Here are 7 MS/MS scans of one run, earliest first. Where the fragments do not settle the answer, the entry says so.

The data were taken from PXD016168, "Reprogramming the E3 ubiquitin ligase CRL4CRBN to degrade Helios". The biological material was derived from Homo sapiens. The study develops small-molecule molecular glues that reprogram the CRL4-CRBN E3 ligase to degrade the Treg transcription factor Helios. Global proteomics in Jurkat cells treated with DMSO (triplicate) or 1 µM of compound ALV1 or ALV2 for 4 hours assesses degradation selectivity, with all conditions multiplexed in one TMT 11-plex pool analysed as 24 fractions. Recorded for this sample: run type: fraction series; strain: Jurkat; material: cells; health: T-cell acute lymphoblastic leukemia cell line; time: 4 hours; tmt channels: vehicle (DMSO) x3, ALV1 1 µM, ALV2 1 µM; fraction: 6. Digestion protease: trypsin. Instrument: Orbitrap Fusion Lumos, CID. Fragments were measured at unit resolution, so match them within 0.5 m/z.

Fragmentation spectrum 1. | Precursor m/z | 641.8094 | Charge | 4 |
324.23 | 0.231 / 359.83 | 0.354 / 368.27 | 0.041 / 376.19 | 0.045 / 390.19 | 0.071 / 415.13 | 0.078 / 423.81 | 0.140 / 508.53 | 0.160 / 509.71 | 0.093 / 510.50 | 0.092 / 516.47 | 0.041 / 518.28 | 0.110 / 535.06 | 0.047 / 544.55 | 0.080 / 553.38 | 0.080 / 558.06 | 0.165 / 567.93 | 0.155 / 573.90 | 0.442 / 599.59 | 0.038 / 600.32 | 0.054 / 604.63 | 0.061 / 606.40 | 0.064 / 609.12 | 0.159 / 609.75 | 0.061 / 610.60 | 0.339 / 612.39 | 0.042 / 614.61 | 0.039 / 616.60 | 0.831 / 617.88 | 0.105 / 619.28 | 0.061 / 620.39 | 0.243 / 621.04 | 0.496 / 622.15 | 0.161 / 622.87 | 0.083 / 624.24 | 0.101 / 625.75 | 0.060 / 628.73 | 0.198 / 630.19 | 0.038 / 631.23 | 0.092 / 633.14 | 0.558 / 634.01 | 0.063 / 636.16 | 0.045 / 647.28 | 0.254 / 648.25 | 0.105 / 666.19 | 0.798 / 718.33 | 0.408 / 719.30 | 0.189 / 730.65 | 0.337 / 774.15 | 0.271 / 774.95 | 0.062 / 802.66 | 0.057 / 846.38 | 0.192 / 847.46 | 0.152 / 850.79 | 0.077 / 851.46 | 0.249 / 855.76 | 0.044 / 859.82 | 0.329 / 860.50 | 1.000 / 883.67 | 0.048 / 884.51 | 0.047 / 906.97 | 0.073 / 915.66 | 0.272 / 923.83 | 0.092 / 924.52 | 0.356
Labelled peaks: 376.19 (y_1), 508.53 (y_6++), 558.06 (y_7++), 666.19 (y_9++), 730.65 (y_10++), 774.15 (y_11++), 802.66 (y_12++), 859.82 (y_13++), 573.90 (y_13+++), 923.83 (y_14++), 616.60 (y_14+++), 390.19 (b_1), 518.28 (b_2), 647.28 (b_3), 718.33 (b_4), 846.38 (b_5), 617.88 (b_9++), 630.19 (b_3-NH3), 619.28 (a_3), 648.25 (b_3 13C), 719.30 (b_4 13C)
Suggested sequence: (+229.16)-C(+57.02)QEAQN(+0.98)GSESEVWTHQSK(+229.16) - very likely

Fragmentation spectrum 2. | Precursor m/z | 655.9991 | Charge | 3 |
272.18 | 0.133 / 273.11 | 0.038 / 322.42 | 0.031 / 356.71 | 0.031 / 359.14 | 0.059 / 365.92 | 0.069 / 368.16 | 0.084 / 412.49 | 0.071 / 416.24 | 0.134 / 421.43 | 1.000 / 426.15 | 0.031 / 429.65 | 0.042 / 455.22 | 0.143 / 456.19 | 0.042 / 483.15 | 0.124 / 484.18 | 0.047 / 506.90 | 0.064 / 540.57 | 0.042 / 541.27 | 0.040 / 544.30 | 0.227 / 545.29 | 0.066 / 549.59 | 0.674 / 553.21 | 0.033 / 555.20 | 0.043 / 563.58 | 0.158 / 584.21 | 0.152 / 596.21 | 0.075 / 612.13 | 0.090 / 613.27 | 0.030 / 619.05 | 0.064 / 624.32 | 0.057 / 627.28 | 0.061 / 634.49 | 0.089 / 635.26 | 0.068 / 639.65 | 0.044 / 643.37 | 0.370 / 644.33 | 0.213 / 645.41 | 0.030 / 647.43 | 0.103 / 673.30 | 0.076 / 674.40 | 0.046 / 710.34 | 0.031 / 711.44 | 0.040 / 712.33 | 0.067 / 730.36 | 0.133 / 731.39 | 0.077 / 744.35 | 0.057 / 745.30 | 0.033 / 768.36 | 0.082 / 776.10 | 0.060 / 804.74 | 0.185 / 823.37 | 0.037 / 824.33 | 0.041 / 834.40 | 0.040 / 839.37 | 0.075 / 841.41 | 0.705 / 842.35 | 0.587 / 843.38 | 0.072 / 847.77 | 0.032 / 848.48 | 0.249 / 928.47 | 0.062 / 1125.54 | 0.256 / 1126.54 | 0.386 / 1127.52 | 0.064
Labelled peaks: 272.18 (y_2), 359.14 (y_3), 673.30 (y_6), 744.35 (y_7), 841.41 (y_8), 421.43 (y_8++), 619.05 (y_12++), 643.37 (b_4), 730.36 (b_5), 1125.54 (b_9), 563.58 (b_9++), 612.13 (b_10++), 647.43 (b_11++), 804.74 (b_14++), 823.37 (y_8-H2O), 416.24 (y_4 or b_2), 544.30 (y_5 or b_3), 731.39 (b_5 13C), 745.30 (y_7 13C)
Suggested sequence: (+229.16)-GEQVSQN(-17.03)GLPAEQGSPR - likely

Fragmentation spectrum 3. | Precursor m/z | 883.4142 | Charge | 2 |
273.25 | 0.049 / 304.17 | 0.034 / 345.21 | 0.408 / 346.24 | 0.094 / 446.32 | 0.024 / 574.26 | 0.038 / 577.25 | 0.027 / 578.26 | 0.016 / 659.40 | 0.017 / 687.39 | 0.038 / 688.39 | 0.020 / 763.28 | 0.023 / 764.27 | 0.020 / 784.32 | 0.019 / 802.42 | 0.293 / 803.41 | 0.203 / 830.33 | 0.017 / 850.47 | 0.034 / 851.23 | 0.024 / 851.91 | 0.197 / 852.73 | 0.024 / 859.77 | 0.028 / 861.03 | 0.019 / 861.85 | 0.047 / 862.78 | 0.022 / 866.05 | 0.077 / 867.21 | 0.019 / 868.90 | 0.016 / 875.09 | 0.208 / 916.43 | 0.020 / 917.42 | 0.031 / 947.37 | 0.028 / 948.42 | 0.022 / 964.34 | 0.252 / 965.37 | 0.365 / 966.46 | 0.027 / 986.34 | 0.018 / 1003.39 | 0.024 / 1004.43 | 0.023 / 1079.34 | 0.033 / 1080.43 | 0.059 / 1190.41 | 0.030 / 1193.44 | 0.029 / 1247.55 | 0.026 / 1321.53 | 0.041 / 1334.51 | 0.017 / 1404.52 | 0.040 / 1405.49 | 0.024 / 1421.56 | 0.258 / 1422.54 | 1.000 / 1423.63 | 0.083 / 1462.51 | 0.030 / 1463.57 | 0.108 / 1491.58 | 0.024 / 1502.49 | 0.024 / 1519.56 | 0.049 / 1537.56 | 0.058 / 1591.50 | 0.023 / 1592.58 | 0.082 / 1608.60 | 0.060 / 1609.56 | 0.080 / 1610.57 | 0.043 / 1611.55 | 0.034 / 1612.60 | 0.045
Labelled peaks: 304.17 (y_2), 577.25 (y_5), 763.28 (y_6), 850.47 (y_7), 964.34 (y_8), 1079.34 (y_9), 1421.56 (y_12), 345.21 (b_1), 446.32 (b_2), 574.26 (b_3), 687.39 (b_4), 802.42 (b_5), 916.43 (b_6), 1003.39 (b_7), 1462.51 (b_11), 1591.50 (b_12), 947.37 (y_8-NH3), 1404.52 (y_12-NH3), 784.32 (b_5-H2O), 986.34 (b_7-NH3), 688.39 (b_4 13C), 1405.49 (y_12-NH3 13C)
Suggested sequence: (+229.16)-N(+0.98)TQIDNSWGSEER - near certain

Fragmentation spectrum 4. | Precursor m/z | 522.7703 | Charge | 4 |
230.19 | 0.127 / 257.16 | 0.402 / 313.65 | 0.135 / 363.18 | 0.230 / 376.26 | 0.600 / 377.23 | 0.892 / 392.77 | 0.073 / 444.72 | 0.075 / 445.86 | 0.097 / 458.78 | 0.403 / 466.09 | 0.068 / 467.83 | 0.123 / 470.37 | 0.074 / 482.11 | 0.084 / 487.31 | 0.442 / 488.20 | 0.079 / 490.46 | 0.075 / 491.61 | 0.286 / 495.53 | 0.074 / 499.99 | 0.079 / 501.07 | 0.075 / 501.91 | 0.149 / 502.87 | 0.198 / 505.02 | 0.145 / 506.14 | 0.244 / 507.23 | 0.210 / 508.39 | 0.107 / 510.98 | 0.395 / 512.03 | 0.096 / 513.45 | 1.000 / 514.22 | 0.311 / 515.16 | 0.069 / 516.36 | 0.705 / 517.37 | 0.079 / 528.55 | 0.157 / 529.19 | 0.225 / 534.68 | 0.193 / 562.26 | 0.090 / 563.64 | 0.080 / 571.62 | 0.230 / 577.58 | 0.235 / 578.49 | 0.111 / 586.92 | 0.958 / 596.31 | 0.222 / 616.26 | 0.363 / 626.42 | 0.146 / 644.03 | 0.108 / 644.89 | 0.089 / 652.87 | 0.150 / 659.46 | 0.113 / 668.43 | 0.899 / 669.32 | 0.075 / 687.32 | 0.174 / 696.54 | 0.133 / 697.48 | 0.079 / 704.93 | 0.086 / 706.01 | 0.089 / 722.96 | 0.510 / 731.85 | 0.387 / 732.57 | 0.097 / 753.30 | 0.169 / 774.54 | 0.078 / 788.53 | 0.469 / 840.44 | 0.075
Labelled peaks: 376.26 (y_1), 513.45 (y_2), 257.16 (y_2++), 626.42 (y_3), 392.77 (y_5++), 586.92 (y_8++), 668.43 (y_9++), 487.31 (b_3), 616.26 (b_4), 753.30 (b_5), 377.23 (b_5++), 458.78 (b_6++), 516.36 (b_7++), 596.31 (b_8++), 652.87 (b_9++), 696.54 (b_10++), 731.85 (b_11++), 788.53 (b_12++), 644.03 (b_9-H2O++), 722.96 (b_11-H2O++), 488.20 (b_3 13C)
Suggested sequence: (+229.16)-AGEEHYN(+0.98)C(+57.02)ISALHK(+229.16) - near certain

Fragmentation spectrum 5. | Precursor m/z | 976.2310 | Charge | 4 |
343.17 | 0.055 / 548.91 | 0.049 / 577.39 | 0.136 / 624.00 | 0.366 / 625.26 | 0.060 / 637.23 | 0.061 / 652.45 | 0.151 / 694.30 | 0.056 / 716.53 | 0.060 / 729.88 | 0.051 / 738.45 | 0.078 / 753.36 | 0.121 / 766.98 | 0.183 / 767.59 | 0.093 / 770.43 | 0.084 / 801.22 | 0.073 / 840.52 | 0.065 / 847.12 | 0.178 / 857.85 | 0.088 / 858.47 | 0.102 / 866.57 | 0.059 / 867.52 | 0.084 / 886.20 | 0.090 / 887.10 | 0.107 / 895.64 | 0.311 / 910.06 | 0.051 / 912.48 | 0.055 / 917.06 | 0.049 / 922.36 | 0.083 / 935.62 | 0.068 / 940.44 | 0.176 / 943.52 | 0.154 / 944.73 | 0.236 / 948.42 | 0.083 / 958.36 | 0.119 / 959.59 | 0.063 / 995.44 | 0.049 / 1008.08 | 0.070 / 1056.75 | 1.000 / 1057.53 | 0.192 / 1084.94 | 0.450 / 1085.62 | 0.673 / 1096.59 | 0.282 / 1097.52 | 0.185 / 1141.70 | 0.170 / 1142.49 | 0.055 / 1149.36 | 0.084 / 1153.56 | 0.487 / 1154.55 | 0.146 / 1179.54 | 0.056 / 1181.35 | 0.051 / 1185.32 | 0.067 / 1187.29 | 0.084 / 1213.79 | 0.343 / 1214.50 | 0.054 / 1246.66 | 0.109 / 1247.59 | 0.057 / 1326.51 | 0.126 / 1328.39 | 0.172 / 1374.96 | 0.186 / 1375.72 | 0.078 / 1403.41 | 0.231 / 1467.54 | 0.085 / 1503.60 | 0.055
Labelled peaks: 343.17 (y_3), 770.43 (y_7), 995.44 (y_9), 1149.36 (y_11), 1246.66 (y_12), 624.00 (y_12++), 652.45 (y_13++), 716.53 (y_14++), 847.12 (y_17++), 1008.08 (y_20++), 1056.75 (y_21++), 1084.94 (y_22++), 1141.70 (y_23++), 1185.32 (y_24++), 1213.79 (y_25++), 1326.51 (y_27++), 1374.96 (y_28++), 1403.41 (y_29++), 1467.54 (y_30++), 625.26 (b_5), 753.36 (b_6), 840.52 (b_7), 1096.59 (b_9), 1153.56 (b_10), 577.39 (b_10++), 766.98 (b_14++), 895.64 (b_17++), 1328.39 (b_26++), 940.44 (a_8), 1097.52 (b_9 13C), 1154.55 (b_10 13C), 1247.59 (y_12 13C)
Suggested sequence: (+229.16)-GPPGSQSQQGPPQGSLGPPPQGGM(+15.99)QGPPGPQGQQNPAR isolated at M+1 - very likely

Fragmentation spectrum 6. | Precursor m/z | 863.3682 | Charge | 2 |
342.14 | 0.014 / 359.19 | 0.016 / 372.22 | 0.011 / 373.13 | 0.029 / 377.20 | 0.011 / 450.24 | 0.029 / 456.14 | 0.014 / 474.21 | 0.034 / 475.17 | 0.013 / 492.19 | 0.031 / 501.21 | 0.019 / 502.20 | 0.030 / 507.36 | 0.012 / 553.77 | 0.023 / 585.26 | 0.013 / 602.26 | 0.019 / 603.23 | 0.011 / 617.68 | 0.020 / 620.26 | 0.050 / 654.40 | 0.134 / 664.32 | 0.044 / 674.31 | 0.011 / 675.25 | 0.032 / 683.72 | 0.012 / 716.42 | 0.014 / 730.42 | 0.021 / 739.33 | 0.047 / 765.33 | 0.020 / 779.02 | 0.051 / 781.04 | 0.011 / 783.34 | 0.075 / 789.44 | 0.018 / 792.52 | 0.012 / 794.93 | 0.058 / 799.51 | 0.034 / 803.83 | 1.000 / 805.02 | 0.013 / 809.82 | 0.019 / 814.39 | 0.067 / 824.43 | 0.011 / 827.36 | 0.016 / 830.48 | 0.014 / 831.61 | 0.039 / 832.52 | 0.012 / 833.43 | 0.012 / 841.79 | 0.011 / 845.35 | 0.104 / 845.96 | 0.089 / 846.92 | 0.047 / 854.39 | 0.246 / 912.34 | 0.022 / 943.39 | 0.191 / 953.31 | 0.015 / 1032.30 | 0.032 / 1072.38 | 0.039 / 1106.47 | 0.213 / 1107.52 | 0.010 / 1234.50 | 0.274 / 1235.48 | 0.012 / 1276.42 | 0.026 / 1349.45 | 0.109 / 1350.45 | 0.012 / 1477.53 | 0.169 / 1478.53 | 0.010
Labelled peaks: 377.20 (y_3), 492.19 (y_4), 620.26 (y_5), 783.34 (y_6), 912.34 (y_7), 1072.38 (y_8), 1276.42 (y_10), 450.24 (b_2), 654.40 (b_4), 814.39 (b_5), 943.39 (b_6), 1106.47 (b_7), 1234.50 (b_8), 1349.45 (b_9), 1477.53 (b_10), 474.21 (y_4-H2O), 854.39 (parent-H2O++), 1107.52 (b_7 13C), 1235.48 (b_8 13C), 1350.45 (b_9 13C), 1478.53 (b_10 13C)
Suggested sequence: (+229.16)-GYGFC(+57.02)EYQDQET - near certain

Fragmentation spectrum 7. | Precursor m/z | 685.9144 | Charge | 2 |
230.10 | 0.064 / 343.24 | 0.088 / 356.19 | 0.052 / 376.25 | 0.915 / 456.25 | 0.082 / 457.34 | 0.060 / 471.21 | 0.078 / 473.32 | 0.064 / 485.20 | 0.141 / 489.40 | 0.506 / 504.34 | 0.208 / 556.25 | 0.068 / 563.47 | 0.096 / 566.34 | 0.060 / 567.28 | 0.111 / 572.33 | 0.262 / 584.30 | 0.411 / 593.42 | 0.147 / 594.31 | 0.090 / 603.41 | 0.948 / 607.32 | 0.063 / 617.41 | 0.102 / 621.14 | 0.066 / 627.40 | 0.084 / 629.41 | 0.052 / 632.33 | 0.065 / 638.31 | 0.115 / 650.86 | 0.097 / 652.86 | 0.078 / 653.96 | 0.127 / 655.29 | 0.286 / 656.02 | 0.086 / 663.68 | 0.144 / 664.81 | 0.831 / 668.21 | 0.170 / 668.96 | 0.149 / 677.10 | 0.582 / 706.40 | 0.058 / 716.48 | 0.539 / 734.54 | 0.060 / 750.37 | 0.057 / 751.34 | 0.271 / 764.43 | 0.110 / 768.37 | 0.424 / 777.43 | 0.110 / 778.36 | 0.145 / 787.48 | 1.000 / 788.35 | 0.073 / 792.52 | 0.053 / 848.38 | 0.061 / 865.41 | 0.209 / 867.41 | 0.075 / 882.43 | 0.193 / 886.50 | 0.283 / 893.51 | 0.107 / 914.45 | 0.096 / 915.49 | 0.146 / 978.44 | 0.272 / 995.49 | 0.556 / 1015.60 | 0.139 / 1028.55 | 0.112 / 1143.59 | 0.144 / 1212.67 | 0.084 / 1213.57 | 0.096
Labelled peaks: 376.25 (y_1), 489.40 (y_2), 603.41 (y_3), 716.48 (y_4), 787.48 (y_5), 886.50 (y_6), 1015.60 (y_7), 1143.59 (y_8), 572.33 (y_8++), 629.41 (y_9++), 356.19 (b_3), 485.20 (b_4), 584.30 (b_5), 655.29 (b_6), 768.37 (b_7), 882.43 (b_8), 995.49 (b_9), 563.47 (y_8-H2O++), 566.34 (b_5-H2O), 567.28 (b_5-NH3), 638.31 (b_6-NH3), 750.37 (b_7-H2O), 751.34 (b_7-NH3), 865.41 (b_8-NH3), 978.44 (b_9-NH3), 556.25 (a_5), 677.10 (parent-H2O++), 788.35 (y_5 13C)
Suggested sequence: LNQEVALNLK(+229.16) - near certain